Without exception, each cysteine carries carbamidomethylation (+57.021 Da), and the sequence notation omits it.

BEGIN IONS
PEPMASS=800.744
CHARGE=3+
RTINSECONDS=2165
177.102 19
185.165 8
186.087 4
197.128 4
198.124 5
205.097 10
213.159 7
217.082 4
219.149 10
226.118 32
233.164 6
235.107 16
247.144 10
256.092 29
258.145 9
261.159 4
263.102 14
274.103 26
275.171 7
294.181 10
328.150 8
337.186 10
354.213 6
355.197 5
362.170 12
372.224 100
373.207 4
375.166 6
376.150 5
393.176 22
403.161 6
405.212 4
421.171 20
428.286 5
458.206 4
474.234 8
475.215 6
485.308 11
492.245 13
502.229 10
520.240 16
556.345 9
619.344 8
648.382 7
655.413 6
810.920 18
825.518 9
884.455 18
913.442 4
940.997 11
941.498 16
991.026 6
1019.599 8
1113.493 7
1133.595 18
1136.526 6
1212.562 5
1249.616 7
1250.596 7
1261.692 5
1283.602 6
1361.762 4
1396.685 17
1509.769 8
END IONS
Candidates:
1) GTDFVIFGGQQ[Deamidated]TEGHGIVALPQK 0.50
2) GTDFVIFGGQ[Deamidated]QTEGHGIVALPQK 0.45
Taxon: Acetivibrio thermocellus
Peak assignments (first sequence): 177.102 (int(FG-CO)), 185.165 (int(VI-CO)), 186.087 (int(GQ)), 198.124 (int(PQ-CO)), 205.097 (int(FG)), 213.159 (int(VI)), 217.082 (int(TD)), 219.149 (int(FV-CO)), 226.118 (int(PQ)), 233.164 (int(IF-CO)), 235.107 (int(DF-CO)), 247.144 (int(FV)), 256.092 (b3-H2O), 258.145 (y2-NH3), 261.159 (int(IF)), 263.102 (int(DF)), 274.103 (b3), 275.171 (y2), 354.213 (y3-H2O), 355.197 (y3-NH3), 362.170 (int(DFV)), 372.224 (y3), 393.176 (a4), 403.161 (b4-H2O), 421.171 (b4), 485.308 (y4), 492.245 (a5), 502.229 (b5-H2O), 520.240 (b5), 556.345 (y5), 655.413 (y6), 810.920 (y16++), 825.518 (y8), 884.455 (y17++), 940.997 (y18++), 941.498 (y18++ isotope), 1019.599 (y10)

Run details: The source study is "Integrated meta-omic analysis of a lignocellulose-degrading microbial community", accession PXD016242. Proteins were proteolysed with trypsin. Spectra from Q Exactive, fragmentation method HCD.